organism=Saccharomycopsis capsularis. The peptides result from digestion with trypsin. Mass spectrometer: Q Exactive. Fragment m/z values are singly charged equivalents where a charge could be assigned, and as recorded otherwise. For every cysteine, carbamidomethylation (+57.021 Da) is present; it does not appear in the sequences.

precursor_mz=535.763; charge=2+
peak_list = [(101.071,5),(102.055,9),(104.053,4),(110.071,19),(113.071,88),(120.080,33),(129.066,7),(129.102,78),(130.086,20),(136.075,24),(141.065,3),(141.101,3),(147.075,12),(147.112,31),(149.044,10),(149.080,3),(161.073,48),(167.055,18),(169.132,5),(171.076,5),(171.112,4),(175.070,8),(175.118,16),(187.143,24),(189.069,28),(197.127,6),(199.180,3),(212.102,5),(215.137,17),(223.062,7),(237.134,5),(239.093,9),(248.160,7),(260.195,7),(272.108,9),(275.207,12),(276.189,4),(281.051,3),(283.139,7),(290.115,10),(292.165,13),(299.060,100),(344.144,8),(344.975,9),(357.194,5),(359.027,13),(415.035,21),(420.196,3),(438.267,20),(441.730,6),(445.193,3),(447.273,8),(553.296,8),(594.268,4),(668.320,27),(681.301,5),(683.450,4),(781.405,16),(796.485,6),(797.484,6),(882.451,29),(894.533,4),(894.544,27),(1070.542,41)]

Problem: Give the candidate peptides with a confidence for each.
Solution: GMTLDDYKK
How sure: confident

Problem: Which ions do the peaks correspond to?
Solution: 147.11 -> y1 +K, 275.21 -> y2 +K, 438.27 -> y3 +Y, 553.30 -> y4 +D, 668.32 -> y5 +D, 781.41 -> y6 +L, 882.45 -> y7 +T, 441.73 -> y7++, 189.07 -> b2 +GM, 290.12 -> b3 +T, 129.10 -> y1-H2O, 130.09 -> y1-NH3, 272.11 -> b3-H2O, 161.07 -> a2, 344.14 -> internal LDD, 445.19 -> internal TLDD, 104.05 -> imm(M), 136.08 -> imm(Y)

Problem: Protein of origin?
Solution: Elongation factor 1 alpha-like protein (DASC09_038020, A0AAV5QNT6, Saccharomycopsis crataegensis), residues 142 to 150.

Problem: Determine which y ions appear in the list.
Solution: y1, y2, y3, y4, y5, y6 and y7.

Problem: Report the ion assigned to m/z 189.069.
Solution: m/z 189.069 is b2: the first 2 residues (GM), charge 1+.

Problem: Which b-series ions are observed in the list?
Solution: b2 and b3.